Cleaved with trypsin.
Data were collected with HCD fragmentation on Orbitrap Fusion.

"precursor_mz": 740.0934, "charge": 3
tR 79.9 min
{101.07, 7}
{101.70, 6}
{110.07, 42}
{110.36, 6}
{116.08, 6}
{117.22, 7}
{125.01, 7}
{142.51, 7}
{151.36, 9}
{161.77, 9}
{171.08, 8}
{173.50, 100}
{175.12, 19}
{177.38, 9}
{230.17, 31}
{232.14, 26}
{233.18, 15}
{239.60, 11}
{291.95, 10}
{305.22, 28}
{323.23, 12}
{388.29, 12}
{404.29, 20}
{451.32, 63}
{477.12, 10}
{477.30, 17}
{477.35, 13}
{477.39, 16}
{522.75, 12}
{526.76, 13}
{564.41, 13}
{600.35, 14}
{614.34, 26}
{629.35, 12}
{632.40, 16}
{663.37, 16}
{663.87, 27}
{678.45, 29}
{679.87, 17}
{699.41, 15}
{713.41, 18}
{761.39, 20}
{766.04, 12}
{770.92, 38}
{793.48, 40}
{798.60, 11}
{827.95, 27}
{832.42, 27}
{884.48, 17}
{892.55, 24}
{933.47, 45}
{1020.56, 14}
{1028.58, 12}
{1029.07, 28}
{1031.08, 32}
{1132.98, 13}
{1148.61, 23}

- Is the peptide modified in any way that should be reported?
  Yes. Present: a TMTpro tag on the N-terminus, a TMTpro tag on K2, carbamidomethylation on C5 and a TMTpro tag on K11.

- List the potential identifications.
  (tmtpro)-SK(tmtpro)ENC(cam)VVDNIK(tmtpro) 0.99

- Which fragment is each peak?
  305.22: cleaved tag
451.32: y1
477.30: b3++
564.41: y2
614.34: b5++
663.87: b6++
678.45: y3
713.41: b7++
770.92: b8++
793.48: y4
827.95: b9++
884.48: b10++
892.55: y5

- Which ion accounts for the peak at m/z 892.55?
  Ion: y5. m/z: 892.55. Corresponds to the last 5 residues (VDNIK), charge 1+.

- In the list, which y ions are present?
  y1, y2, y3, y4 and y5.